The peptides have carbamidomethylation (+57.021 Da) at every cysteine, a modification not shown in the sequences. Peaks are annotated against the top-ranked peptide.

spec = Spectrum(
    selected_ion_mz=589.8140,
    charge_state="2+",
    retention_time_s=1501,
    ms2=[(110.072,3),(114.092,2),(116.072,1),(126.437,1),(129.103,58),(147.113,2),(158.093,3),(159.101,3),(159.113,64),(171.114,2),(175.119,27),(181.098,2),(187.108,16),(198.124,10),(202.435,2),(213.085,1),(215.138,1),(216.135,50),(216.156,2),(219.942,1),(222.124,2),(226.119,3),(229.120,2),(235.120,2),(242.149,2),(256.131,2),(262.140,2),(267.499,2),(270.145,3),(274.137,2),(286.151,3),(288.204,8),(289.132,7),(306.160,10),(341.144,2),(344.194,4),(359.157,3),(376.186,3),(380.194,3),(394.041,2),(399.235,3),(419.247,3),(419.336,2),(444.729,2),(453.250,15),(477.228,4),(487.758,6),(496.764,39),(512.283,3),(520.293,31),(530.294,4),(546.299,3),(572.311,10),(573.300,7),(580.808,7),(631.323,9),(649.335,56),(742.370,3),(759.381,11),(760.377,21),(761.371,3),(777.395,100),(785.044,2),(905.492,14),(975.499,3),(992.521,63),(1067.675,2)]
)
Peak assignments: 175.119 is y1; 306.160 is y2; 419.247 is y3; 520.293 is y4; 649.335 is y5; 777.395 is y6; 905.492 is y7; 453.250 is y7++; 992.521 is y8; 496.764 is y8++; 546.299 is y9++; 187.108 is b2; 274.137 is b3; 530.294 is b5; 158.093 is y1-NH3; 289.132 is y2-NH3; 631.323 is y5-H2O; 759.381 is y6-H2O; 380.194 is y6-H2O++; 975.499 is y8-NH3; 487.758 is y8-H2O++; 256.131 is b3-H2O; 512.283 is b5-H2O; 742.370 is b7-H2O; 159.113 is a2; 580.808 is precursor-H2O++; 198.124 is int. SK-H2O; 215.138 is int. TI; 216.135 is int. SK; 341.144 is int. QET-H2O; 344.194 is int. SKQ; 359.157 is int. QET
Top hit: SVSKQETIMR
Confidence: 0.99
Competing matches: -
Modifications: none
Elemental formula: C48H87N15O17S
Precursor mass error: +0.8 ppm
Share of listed intensity explained: 77%
Protein: Transcriptional repressor p66-beta (GATAD2B, Q8WXI9)
Species: Homo sapiens
Measured neutral mass: 1177.613 Da

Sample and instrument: The biological source of the sample is Homo sapiens. The experiment used HCD for fragmentation.